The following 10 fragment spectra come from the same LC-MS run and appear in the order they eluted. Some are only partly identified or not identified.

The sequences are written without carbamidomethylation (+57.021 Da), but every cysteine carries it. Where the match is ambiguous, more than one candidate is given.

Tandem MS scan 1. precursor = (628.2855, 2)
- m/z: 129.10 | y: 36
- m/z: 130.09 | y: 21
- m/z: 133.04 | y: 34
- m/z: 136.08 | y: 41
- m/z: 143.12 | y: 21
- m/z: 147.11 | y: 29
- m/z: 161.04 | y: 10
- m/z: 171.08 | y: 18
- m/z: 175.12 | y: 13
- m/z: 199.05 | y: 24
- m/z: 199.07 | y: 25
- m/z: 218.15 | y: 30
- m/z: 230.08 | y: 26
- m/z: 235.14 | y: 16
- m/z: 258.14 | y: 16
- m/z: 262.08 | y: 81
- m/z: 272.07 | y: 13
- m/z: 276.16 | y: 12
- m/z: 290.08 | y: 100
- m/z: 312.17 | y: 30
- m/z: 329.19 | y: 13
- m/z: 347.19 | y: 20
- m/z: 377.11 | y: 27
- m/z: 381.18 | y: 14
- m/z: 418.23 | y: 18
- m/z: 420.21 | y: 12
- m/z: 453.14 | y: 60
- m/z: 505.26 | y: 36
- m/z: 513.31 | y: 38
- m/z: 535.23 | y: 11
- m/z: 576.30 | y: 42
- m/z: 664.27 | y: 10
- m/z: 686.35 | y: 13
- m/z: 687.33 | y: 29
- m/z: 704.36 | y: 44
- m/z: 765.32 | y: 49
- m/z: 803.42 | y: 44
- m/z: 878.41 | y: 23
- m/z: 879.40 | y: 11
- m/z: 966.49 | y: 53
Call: unassigned

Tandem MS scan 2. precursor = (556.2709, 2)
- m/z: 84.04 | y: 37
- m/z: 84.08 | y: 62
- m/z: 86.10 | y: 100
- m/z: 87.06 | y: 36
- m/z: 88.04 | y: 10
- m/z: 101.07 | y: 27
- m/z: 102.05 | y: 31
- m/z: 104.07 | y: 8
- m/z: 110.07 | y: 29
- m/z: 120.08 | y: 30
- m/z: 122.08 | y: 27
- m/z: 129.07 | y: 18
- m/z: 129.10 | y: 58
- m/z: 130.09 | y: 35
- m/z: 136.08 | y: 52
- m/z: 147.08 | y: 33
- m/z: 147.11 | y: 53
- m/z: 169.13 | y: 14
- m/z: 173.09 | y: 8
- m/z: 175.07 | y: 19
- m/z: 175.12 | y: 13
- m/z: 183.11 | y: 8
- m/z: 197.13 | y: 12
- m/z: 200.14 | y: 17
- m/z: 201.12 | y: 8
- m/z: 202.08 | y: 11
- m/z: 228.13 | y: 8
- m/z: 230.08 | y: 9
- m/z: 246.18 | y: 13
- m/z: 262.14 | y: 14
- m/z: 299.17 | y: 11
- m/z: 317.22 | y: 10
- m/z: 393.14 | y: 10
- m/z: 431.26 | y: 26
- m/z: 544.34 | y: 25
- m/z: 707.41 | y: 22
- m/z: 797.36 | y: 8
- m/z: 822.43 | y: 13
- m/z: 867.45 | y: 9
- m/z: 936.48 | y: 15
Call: SSNDYINAVK at M+1
Confidence: fairly high
Other contenders: -
Chemical formula: C47H75N13O18
Bonds covered: 8 of 9
Annotated peaks: 147.11 y(1), 246.18 y(2), 317.22 y(3), 431.26 y(4), 544.34 y(5), 707.41 y(6), 822.43 y(7), 936.48 y(8), 175.07 b(2), 129.10 y(1)-H2O, 130.09 y(1)-NH3, 147.08 a(2), 200.14 internal IN-CO, 202.08 internal SN, 228.13 internal IN, 230.08 internal ND, 299.17 internal INA, 393.14 internal NDY, 84.08 Imm-K-NH3, 86.10 Imm-L/I, 87.06 Imm-N, 88.04 Imm-D, 136.08 Imm-Y

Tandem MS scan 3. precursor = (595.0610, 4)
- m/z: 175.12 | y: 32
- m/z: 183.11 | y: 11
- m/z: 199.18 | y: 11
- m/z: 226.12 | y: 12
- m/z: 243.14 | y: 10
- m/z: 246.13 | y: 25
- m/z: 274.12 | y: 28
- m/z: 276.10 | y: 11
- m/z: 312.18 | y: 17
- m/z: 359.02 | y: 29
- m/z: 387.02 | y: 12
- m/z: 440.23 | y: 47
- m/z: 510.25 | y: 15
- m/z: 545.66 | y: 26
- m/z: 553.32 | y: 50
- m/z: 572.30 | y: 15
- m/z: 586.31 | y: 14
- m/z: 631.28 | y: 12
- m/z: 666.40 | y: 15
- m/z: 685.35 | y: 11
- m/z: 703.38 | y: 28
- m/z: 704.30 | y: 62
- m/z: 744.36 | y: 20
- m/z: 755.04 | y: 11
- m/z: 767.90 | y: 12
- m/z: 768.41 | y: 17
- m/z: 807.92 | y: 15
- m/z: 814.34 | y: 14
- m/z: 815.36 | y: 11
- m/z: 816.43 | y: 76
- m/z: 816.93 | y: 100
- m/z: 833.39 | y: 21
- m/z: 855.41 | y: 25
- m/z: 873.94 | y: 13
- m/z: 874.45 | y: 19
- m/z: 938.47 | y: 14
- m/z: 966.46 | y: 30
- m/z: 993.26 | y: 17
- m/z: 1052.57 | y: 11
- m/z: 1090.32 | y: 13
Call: ICLNKDPEQRPTAGELLQHR at M+2
Confidence: high
Other contenders: -
Chemical formula: C100H167N33O32S
Bonds covered: 10 of 19
Annotated peaks: 175.12 y(1), 312.18 y(2), 440.23 y(3), 553.32 y(4), 666.40 y(5), 703.38 y(12)^2, 767.90 y(13)^2, 816.43 y(14)^2, 873.94 y(15)^2, 274.12 b(2), 744.36 b(6), 855.41 b(15)^2, 807.92 y(14)-NH3^2, 246.13 a(2), 243.14 internal NK, 816.93 y(14)^2+i, 874.45 y(15)^2+i

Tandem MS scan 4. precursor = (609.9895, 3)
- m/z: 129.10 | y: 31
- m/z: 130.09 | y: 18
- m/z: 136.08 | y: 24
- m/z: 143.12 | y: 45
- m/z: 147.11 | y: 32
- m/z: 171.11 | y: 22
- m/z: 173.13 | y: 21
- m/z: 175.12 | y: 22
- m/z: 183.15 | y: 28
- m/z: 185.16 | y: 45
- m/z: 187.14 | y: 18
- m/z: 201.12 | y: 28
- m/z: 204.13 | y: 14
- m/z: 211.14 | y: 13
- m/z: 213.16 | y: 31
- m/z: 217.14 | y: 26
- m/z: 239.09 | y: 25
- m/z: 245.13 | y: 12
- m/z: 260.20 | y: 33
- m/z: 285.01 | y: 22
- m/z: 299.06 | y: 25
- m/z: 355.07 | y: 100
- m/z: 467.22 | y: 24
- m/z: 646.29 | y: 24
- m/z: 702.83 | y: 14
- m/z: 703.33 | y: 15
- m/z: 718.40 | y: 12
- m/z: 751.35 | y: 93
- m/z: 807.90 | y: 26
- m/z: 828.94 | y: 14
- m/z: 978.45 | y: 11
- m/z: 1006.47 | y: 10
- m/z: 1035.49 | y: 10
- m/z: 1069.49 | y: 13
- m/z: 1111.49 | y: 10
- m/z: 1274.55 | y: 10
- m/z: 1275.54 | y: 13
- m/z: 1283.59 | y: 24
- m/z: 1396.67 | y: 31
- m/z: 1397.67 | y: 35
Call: LVIPIYEFNRDYER at M+1
Confidence: fairly high
Other contenders: -
Chemical formula: C85H127N21O24
Bonds covered: 6 of 13
Annotated peaks: 175.12 y(1), 467.22 y(3), 646.29 y(9)^2, 702.83 y(10)^2, 751.35 y(11)^2, 807.90 y(12)^2, 213.16 b(2), 1274.55 y(9)-NH3, 185.16 a(2), 136.08 Imm-Y, 703.33 y(10)^2+i, 1275.54 y(9)-NH3+i

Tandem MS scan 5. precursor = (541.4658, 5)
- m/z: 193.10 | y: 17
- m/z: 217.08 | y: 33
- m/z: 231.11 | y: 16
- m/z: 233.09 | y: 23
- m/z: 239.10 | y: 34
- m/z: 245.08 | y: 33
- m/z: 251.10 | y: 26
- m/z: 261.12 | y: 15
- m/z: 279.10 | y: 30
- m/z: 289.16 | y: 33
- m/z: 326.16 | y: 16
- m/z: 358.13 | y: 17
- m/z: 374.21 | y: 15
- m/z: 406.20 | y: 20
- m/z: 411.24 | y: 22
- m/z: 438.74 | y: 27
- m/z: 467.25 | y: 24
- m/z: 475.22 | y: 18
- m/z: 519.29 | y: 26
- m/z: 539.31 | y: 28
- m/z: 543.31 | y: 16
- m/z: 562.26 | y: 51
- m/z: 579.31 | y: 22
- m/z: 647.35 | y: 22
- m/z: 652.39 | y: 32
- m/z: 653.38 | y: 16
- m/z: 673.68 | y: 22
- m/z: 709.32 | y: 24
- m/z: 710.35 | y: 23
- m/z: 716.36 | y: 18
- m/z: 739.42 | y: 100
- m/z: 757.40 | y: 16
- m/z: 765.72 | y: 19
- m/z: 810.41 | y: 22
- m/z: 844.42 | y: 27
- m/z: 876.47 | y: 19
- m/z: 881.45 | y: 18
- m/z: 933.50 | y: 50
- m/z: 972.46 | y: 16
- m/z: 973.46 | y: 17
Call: YDEFQWRPAAFDELGHSIQHVR at M+2
Confidence: fairly high
Other contenders: -
Chemical formula: C123H173N35O35
Bonds covered: 9 of 21
Annotated peaks: 411.24 y(3), 539.31 y(4), 652.39 y(5), 739.42 y(6), 876.47 y(7), 438.74 y(7)^2, 933.50 y(8), 467.25 y(8)^2, 673.68 y(17)^3, 716.36 y(18)^3, 279.10 b(2), 579.31 y(10)-H2O^2, 710.35 y(12)-H2O^2, 251.10 a(2), 217.08 internal DE-CO, 245.08 internal DE

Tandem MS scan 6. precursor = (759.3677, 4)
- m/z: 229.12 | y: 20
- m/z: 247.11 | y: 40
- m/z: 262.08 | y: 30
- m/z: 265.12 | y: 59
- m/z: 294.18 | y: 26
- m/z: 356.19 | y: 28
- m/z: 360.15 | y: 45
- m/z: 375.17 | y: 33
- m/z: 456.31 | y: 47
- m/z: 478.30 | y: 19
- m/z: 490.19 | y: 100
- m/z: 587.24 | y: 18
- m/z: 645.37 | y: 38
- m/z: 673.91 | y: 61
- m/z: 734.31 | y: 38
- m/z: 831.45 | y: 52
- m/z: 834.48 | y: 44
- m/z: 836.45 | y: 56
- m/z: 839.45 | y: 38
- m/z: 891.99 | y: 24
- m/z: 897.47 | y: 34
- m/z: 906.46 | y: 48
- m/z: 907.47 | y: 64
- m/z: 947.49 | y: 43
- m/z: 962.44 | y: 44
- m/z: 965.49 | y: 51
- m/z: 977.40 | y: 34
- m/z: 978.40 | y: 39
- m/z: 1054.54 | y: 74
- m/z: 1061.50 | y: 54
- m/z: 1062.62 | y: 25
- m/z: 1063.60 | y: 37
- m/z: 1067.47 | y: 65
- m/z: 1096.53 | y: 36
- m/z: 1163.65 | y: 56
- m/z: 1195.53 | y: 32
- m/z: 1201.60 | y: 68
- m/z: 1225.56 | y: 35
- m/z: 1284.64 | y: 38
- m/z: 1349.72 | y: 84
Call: M(+15.99)NLDPFDQYTDSQIWTSLEHAHLKK at M+1
Confidence: fairly high
Other contenders: -
Chemical formula: C135H201N35O43S
Bonds covered: 10 of 24
Annotated peaks: 1163.65 y(10), 1349.72 y(11), 839.45 y(14)^2, 947.49 y(16)^2, 262.08 b(2), 375.17 b(3), 490.19 b(4), 587.24 b(5), 734.31 b(6), 977.40 b(8), 360.15 internal DPF, 978.40 b(8)+i

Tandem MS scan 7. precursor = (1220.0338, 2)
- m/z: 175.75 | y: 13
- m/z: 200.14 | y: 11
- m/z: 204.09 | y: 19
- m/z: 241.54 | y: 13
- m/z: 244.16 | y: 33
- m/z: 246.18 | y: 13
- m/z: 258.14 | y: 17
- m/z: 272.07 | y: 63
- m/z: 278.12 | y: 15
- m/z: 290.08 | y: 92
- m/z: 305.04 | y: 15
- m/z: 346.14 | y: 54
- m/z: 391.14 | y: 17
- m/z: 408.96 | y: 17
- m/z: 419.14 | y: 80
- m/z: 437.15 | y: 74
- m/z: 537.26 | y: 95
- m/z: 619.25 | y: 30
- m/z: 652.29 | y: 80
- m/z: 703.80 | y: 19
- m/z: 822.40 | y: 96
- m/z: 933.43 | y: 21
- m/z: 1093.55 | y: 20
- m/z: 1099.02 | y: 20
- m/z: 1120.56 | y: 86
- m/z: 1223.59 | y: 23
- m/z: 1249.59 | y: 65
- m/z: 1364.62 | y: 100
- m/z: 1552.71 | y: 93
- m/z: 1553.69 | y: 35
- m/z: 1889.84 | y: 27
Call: ECFLSSYSTN(+0.98)EGLQGLDGGFEK
Confidence: fairly high
Other contenders: -
Chemical formula: C105H155N25O40S
Precursor error: -2.2 ppm
Bonds covered: 10 of 21
Annotated peaks: 537.26 y(5), 652.29 y(6), 822.40 y(8), 1120.56 y(11), 1249.59 y(12), 1364.62 y(13), 1552.71 y(15), 1889.84 y(18), 290.08 b(2), 437.15 b(3), 258.14 y(2)-H2O, 933.43 y(9)-NH3, 272.07 b(2)-H2O, 419.14 b(3)-H2O, 619.25 b(5)-H2O

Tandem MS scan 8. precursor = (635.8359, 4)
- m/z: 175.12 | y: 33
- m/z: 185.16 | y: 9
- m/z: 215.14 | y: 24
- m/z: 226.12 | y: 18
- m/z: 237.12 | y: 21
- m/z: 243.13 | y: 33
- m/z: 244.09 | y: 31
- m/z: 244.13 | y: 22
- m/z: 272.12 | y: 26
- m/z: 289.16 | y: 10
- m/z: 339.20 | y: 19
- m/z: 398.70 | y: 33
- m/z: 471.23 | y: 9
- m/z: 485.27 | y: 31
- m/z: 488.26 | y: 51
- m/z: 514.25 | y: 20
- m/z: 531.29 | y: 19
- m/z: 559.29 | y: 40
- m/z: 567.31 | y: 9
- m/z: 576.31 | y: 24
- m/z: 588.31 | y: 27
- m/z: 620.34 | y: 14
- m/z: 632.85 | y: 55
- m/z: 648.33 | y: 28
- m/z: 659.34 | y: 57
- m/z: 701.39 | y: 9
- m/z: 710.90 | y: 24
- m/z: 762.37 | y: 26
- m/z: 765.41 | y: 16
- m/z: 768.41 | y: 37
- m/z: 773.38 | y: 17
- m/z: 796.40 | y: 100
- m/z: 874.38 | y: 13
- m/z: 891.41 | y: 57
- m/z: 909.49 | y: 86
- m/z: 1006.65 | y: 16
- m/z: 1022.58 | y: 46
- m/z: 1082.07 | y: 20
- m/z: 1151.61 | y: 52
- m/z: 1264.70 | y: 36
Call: KDQIYNEIDGVIEILHQQIDR at M+1
Confidence: high
Other contenders: -
Chemical formula: C111H179N31O37
Bonds covered: 15 of 20
Annotated peaks: 175.12 y(1), 531.29 y(4), 659.34 y(5), 796.40 y(6), 398.70 y(6)^2, 909.49 y(7), 1022.58 y(8), 1151.61 y(9), 576.31 y(9)^2, 1264.70 y(10), 632.85 y(10)^2, 710.90 y(12)^2, 768.41 y(13)^2, 244.13 b(2), 485.27 b(4), 648.33 b(5), 762.37 b(6), 891.41 b(7), 567.31 y(9)-H2O^2, 226.12 b(2)-H2O, 620.34 a(5), 215.14 internal EI-CO, 243.13 internal EI, 244.09 internal DQ, 272.12 internal DGV

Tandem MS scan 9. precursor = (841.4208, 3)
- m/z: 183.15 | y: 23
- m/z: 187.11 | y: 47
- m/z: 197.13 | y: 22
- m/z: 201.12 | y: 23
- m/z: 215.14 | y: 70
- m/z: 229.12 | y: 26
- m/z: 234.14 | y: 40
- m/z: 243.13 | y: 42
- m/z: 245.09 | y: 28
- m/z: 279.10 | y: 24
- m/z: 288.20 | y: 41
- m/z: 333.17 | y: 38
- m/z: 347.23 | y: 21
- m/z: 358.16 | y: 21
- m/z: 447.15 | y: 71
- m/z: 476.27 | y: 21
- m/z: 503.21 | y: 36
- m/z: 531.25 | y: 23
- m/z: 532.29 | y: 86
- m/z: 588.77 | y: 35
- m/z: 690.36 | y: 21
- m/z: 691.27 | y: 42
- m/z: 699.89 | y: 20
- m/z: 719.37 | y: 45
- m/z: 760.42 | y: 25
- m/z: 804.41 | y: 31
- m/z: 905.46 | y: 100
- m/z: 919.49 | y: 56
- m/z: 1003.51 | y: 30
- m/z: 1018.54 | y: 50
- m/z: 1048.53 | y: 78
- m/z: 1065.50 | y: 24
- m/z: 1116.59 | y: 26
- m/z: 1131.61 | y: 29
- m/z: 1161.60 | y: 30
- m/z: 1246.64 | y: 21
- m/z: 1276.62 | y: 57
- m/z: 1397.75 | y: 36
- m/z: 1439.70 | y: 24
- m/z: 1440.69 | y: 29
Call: DVPM(+15.99)SDPFKLEDLLTNDVEISK at M+1
Confidence: fairly high
Other contenders: -
Chemical formula: C110H177N25O40S
Bonds covered: 9 of 21
Annotated peaks: 234.14 y(2), 347.23 y(3), 476.27 y(4), 690.36 y(6), 804.41 y(7), 905.46 y(8), 1018.54 y(9), 1131.61 y(10), 1246.64 y(11), 1439.70 b(13)-CH4SO, 187.11 a(2), 358.16 internal LED, 447.15 internal PM(+15.99)SD, 691.27 internal PM(+15.99)SDPF

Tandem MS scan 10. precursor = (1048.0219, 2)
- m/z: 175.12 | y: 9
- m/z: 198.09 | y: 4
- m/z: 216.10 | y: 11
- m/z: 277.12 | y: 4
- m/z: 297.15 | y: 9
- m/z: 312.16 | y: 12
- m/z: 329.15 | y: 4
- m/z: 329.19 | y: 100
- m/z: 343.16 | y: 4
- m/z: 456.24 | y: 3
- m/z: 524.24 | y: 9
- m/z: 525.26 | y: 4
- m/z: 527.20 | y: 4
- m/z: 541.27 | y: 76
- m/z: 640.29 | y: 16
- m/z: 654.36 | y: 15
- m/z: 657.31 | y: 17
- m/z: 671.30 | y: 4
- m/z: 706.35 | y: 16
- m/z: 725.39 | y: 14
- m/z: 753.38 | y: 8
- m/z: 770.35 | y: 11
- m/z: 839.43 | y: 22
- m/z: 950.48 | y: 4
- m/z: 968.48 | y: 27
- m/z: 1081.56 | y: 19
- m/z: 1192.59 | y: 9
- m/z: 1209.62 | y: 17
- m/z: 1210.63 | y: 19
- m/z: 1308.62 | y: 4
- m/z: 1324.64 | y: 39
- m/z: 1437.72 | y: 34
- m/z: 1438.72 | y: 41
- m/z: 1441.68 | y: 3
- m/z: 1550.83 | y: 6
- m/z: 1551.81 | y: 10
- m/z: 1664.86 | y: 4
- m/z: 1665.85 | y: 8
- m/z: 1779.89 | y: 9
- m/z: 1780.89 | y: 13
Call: NTVDNLLDQLENALPDGPR at M+1
Confidence: fairly high
Other contenders: -
Chemical formula: C88H144N26O33
Bonds covered: 14 of 18
Annotated peaks: 175.12 y(1), 329.19 y(3), 541.27 y(5), 654.36 y(6), 725.39 y(7), 839.43 y(8), 968.48 y(9), 1081.56 y(10), 1209.62 y(11), 1324.64 y(12), 1437.72 y(13), 1664.86 y(15), 1779.89 y(16), 216.10 b(2), 657.31 b(6), 524.24 y(5)-NH3, 1192.59 y(11)-NH3, 198.09 b(2)-H2O, 297.15 b(3)-H2O, 527.20 b(5)-NH3, 640.29 b(6)-NH3, 753.38 b(7)-NH3, 343.16 internal DNL, 456.24 internal DNLL, 1210.63 y(11)+i, 1438.72 y(13)+i, 1665.85 y(15)+i, 1780.89 y(16)+i

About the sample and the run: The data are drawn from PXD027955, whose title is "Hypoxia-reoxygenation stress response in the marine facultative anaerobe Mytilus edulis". Taxon: Mytilus edulis. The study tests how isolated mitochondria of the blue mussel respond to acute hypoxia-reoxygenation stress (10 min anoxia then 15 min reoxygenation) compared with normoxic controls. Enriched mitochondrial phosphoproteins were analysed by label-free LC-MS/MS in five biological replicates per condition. Experimental condition: material: digestive gland mitochondria; extract: phosphoprotein enrichment; treatment: normoxic control. Enzyme: trypsin. The experiment used Q Exactive as its mass spectrometer.